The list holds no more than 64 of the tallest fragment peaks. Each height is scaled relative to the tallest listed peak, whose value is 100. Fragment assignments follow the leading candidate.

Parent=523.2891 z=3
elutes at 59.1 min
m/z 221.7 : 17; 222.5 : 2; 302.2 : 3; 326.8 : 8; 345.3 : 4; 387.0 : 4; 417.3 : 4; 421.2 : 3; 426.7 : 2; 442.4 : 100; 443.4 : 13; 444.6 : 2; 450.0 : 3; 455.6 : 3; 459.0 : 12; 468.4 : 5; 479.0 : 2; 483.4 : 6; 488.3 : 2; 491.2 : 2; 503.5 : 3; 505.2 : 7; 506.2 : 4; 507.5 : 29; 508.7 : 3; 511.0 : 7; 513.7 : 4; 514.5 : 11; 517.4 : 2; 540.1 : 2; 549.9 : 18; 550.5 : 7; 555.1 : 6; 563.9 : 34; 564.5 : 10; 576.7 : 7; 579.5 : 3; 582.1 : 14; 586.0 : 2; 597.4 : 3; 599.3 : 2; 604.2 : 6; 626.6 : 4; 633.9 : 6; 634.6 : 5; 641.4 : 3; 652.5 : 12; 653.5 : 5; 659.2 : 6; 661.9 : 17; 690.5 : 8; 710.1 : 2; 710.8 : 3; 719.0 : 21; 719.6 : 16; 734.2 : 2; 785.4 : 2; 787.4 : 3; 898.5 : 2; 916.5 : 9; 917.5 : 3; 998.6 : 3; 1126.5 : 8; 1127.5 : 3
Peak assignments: 221.7 -> y4^2; 302.2 -> b3; 326.8 -> y6^2; 345.3 -> y3; 442.4 -> y4; 443.4 -> y4+i; 459.0 -> b8^2; 507.5 -> b9^2; 563.9 -> b10^2; 633.9 -> y11^2; 652.5 -> y6; 653.5 -> y6+i; 659.2 -> b6; 690.5 -> y12^2; 719.0 -> y13^2; 787.4 -> b7; 916.5 -> b8; 917.5 -> b8+i; 1126.5 -> b10; 1127.5 -> b10+i
Call: MGLDIEKEPIPGIR
How sure: 99%
Modified residues: none
Calculated mass: 1566.8440 Da
Neutral mass: 1566.845 Da

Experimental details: This sample is of Magallana gigas origin. The sample: material: gill mitochondria. The protease here was trypsin. Spectra were acquired by CID fragmentation. Fragment tolerance: 0.5 m/z.